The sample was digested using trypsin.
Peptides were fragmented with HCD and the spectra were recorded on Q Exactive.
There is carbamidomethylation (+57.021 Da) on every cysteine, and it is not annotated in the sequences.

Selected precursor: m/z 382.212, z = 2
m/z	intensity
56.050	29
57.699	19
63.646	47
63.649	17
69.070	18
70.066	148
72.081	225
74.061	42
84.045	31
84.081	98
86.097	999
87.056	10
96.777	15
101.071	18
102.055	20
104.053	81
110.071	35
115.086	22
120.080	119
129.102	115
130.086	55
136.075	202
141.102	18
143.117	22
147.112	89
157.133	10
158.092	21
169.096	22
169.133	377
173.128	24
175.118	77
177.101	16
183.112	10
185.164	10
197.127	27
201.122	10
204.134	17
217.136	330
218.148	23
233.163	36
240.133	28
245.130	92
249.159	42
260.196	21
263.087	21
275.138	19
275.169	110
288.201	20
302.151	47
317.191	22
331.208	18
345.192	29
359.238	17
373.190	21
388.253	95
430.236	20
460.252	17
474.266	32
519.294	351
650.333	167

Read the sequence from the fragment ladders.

Charge 2+ and m/z 382.212 put the neutral mass of the precursor at 762.409 Da.

The y series is read from the C-terminus and starts from water plus a proton (19.018):
y1 147.112: +128.094 = K
y2 218.148: +71.036 = A
y3 275.169: +57.021 = G
y4 388.253: +113.084 = L/I
y5 519.294: +131.041 = M
y6 650.333: +131.039 = M
Taking the last y ion from MH+ leaves 113.08 = L/I

Match = LMMLGAK, mass (calc.) = 762.413 Da. The steps do not tell L from I, so the letters chosen there are not shown by the ladders.

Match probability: 99%
Annotated peaks: {"86.097": "Imm-L/I", "519.294": "y5", "217.136": "a2", "650.333": "y6", "129.102": "y1-H2O", "275.169": "y3", "84.081": "Imm-K-NH3", "388.253": "y4", "245.130": "b2", "147.112": "y1", "104.053": "Imm-M", "130.086": "y1-NH3", "302.151": "internal-MLG", "218.148": "y2", "373.190": "internal-MLGA", "263.087": "internal-MM", "201.122": "y2-NH3"}